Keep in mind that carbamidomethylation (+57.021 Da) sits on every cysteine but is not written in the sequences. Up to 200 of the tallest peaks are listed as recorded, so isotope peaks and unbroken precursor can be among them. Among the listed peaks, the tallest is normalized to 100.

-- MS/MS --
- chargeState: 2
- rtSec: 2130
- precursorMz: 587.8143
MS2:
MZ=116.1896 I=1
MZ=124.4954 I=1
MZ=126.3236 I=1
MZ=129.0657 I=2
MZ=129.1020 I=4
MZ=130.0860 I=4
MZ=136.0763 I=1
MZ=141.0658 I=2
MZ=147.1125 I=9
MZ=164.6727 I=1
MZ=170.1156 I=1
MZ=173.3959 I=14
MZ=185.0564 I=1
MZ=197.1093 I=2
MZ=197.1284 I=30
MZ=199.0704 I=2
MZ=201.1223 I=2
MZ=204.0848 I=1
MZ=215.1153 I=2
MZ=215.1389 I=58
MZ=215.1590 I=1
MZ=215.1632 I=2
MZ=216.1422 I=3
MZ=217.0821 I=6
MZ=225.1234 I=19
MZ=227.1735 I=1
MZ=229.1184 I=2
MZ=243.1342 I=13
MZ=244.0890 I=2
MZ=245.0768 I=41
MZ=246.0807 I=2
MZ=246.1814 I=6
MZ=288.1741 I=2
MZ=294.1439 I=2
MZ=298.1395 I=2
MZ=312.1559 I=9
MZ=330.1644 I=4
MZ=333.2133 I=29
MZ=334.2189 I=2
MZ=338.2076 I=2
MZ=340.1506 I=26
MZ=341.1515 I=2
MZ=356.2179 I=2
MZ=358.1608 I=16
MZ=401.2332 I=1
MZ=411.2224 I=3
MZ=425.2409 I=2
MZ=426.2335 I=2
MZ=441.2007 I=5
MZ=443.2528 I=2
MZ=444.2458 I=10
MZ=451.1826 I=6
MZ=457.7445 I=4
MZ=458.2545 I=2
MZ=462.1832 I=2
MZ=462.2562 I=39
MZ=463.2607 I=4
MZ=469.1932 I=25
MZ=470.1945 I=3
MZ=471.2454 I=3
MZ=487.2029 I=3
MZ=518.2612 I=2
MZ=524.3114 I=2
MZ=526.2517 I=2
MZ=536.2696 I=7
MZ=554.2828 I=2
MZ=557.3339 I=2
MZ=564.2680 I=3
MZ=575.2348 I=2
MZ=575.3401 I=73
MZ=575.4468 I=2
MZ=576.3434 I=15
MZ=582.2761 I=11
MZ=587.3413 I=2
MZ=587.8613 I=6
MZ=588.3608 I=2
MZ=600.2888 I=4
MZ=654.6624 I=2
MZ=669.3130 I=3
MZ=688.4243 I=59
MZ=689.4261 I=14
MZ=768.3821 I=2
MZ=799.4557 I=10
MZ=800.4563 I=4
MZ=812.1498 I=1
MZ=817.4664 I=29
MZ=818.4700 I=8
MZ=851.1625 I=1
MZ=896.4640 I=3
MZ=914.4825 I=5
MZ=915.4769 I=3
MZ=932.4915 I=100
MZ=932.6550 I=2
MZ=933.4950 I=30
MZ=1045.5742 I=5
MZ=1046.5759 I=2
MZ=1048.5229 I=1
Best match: ELDELLESVK, 99%
Elemental formula: C51H87N11O20 | Precursor mass error: +1.0 ppm | Matched intensity: 83% | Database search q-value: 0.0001 | Protein's organism: Ferrimicrobium acidiphilum
Peak assignments: 932.4915 -> y8 | 575.3401 -> y5 | 688.4243 -> y6 | 215.1389 -> a2 | 245.0768 -> int(DE) | 462.2562 -> y4 | 933.4950 -> y8 M+1 | 333.2133 -> y3 | 817.4664 -> y7 | 340.1506 -> b3-H2O | 469.1932 -> b4-H2O | 225.1234 -> b2-H2O | 358.1608 -> b3 | 576.3434 -> y5 M+1 | 689.4261 -> y6 M+1 | 243.1342 -> b2 | 582.2761 -> b5-H2O | 444.2458 -> y4-H2O | 799.4557 -> y7-H2O | 147.1125 -> y1 | 818.4700 -> y7 M+1 | 217.0821 -> int(ES) | 246.1814 -> y2 | 1045.5742 -> y9 | 914.4825 -> y8-H2O | 129.1020 -> y1-H2O | 130.0860 -> y1-NH3 | 463.2607 -> y4 M+1 | 600.2888 -> b5 | 457.7445 -> y8-H2O(2+) | 800.4563 -> y7-H2O M+1 | 330.1644 -> a3 | 471.2454 -> int(LDEL) | 487.2029 -> b4 | 470.1945 -> b4-H2O M+1 | 216.1422 -> a2 M+1 | 229.1184 -> int(LD) | 199.0704 -> int(ES-H2O) | 246.0807 -> int(DE) M+1 | 356.2179 -> int(ELL) | 1046.5759 -> y9 M+1 | 338.2076 -> int(ELL-H2O) | 334.2189 -> y3 M+1 | 341.1515 -> b3-H2O M+1 | 443.2528 -> int(LLES) | 288.1741 -> y5(2+) | 557.3339 -> y5-H2O | 201.1223 -> int(LD-CO) | 227.1735 -> int(LL)

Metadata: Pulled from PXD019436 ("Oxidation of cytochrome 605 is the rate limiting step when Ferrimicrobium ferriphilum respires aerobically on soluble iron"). Sample organism: Ferrimicrobium acidiphilum DSM 19497. Experimental condition: run type: fraction series; strain: DSM 19497; material: cells; fraction: basic reverse phase fraction 06. Proteolytic enzyme: trypsin. MS2 spectra: HCD, acquired on Orbitrap Fusion.